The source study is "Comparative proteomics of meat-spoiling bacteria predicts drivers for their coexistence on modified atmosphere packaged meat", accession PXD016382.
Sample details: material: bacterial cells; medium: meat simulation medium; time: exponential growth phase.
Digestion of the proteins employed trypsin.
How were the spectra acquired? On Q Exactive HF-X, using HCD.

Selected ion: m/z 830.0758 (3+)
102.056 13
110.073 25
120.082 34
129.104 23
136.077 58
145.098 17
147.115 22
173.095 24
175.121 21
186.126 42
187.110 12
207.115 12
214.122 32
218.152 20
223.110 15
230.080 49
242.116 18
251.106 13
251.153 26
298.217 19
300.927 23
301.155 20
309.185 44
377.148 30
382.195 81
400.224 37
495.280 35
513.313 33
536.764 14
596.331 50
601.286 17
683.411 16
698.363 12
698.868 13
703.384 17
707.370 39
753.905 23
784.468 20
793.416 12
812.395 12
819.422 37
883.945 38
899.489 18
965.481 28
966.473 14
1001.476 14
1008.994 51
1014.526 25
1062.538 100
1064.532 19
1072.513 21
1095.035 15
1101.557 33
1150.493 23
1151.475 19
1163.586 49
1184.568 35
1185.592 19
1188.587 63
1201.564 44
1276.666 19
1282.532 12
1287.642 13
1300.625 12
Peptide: YDSIHGTLNAEVSSDDTGIIVN[-17.0265]GK - favoured
Measured neutral mass: 2487.206 Da
Ions assigned:
immonium E: 102.056
immonium H: 110.073
y1-H2O: 129.104
immonium Y: 136.077
y1: 147.115
y2-H2O: 186.126
y2-NH3: 187.110
a2: 251.106
y3: 301.155
y4: 400.224
y5: 513.313
b10 2+: 536.764
b11 2+: 601.286
y7: 683.411
y8: 784.468
y9: 899.489
b9: 1001.476
y10: 1014.526
b10: 1072.513
y11: 1101.557
y12: 1188.587
b11: 1201.564
y13: 1287.642
b12: 1300.625